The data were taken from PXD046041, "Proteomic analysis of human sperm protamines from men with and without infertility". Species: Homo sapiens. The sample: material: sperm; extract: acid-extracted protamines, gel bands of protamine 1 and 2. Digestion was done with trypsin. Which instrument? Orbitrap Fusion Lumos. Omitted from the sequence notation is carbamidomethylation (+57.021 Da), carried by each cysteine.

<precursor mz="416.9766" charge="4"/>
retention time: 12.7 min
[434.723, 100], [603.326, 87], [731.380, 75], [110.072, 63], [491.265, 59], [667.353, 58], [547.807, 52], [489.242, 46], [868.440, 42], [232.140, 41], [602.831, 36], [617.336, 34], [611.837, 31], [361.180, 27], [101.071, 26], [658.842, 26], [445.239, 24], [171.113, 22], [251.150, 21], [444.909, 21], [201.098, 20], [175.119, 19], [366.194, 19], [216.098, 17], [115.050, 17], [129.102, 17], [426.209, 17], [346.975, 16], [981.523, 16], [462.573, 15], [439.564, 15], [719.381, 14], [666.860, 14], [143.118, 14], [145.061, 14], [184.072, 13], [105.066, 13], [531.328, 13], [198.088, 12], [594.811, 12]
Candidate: LGGSQQLLHNKQEGR, probability 0.99
Modifications: none
Formula: C69H117N25O23
Calculated monoisotopic mass: 1663.8754 Da
Explained intensity: 78%
Backbone bonds with an ion: 12 of 14
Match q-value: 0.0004
Protein: Semenogelin-1 (SEMG1, P04279)
Species: Homo sapiens
Specificity: one end was not made by the enzyme
Annotated peaks: 101.071 -> Q immonium | 110.072 -> H immonium | 115.050 -> int(GG) | 143.118 -> a(2) | 145.061 -> int(GS) | 171.113 -> b(2) | 175.119 -> y(1) | 198.088 -> int(SQ-H2O) | 216.098 -> int(SQ) | 232.140 -> y(2) | 251.150 -> int(LH) | 361.180 -> y(3) | 366.194 -> y(6)²⁺ | 426.209 -> y(7)-NH3²⁺ | 434.723 -> y(7)²⁺ | 489.242 -> y(4) | 491.265 -> y(8)²⁺ | 547.807 -> y(9)²⁺ | 602.831 -> y(10)-H2O²⁺ | 603.326 -> y(10)-NH3²⁺ | 611.837 -> y(10)²⁺ | 617.336 -> y(5) | 666.860 -> y(11)-H2O²⁺ | 719.381 -> y(12)²⁺ | 731.380 -> y(6) | 868.440 -> y(7) | 981.523 -> y(8)